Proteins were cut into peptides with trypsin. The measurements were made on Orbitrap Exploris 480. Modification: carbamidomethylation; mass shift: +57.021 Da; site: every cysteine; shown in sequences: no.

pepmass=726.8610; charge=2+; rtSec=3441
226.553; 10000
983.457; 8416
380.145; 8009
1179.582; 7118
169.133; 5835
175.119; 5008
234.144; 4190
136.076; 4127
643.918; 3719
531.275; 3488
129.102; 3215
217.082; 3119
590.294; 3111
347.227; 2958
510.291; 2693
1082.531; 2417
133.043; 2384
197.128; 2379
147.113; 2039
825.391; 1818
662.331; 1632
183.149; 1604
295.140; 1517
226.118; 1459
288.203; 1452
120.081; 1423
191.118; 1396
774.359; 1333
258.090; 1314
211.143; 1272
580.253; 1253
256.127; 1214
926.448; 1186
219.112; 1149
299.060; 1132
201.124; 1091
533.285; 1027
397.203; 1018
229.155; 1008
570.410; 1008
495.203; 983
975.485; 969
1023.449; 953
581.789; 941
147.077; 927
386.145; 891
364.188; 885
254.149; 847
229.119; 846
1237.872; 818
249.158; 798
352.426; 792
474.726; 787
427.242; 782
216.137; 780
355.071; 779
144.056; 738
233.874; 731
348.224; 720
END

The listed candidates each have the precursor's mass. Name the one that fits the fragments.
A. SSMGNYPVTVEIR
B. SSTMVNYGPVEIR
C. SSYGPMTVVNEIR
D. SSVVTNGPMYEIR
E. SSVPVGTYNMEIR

Which one? E, SSVPVGTYNMEIR.

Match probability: 99%
Fragment matches: immonium Y = 136.076 | a2 = 147.077 | y1 = 175.119 | internal-PVG = 254.149 | b3-H2O = 256.127 | y2 = 288.203 | y10²⁺ = 590.294 | y5 = 662.331 | y6 = 825.391 | y7 = 926.448 | y8 = 983.457 | y9 = 1082.531 | y10 = 1179.582